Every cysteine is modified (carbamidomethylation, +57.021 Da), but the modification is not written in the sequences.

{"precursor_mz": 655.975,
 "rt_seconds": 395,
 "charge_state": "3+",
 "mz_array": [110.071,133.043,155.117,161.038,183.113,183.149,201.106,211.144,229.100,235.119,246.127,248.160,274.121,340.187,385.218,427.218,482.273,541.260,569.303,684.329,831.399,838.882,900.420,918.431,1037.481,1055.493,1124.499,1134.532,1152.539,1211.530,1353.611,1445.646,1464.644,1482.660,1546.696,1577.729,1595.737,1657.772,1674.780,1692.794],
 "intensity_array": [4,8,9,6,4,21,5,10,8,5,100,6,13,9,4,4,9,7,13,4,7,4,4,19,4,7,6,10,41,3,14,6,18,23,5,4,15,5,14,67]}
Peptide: CLPIESNPHSFDSPHTK
Estimated confidence: 0.55
Also possible: CLPLESNPHSFDSPHTK (0.40)
These differ only by I and L, which have the same mass.
Measured neutral mass: 1964.903 Da
Peak identities (top candidate): y2 at 248.160 | y3 at 385.218 | y4 at 482.273 | y5 at 569.303 | y6 at 684.329 | y7 at 831.399 | y8 at 918.431 | y9 at 1055.493 | y10 at 1152.539 | y12 at 1353.611 | y13 at 1482.660 | y14 at 1595.737 | y15 at 1692.794 | b2 at 274.121 | y8-18 at 900.420 | y9-18 at 1037.481 | y10-18 at 1134.532 | y13-18 at 1464.644 | y14-18 at 1577.729 | y15-18 at 1674.780 | a1 at 133.043 | a2 at 246.127 | internal LP-28 at 183.149 | internal LP at 211.144 | internal PH at 235.119 | internal PIE at 340.187 | internal PIES at 427.218 | internal PIESN at 541.260 | immonium H at 110.071

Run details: Peptides were produced with trypsin as the protease. Which instrument? Orbitrap Fusion Lumos.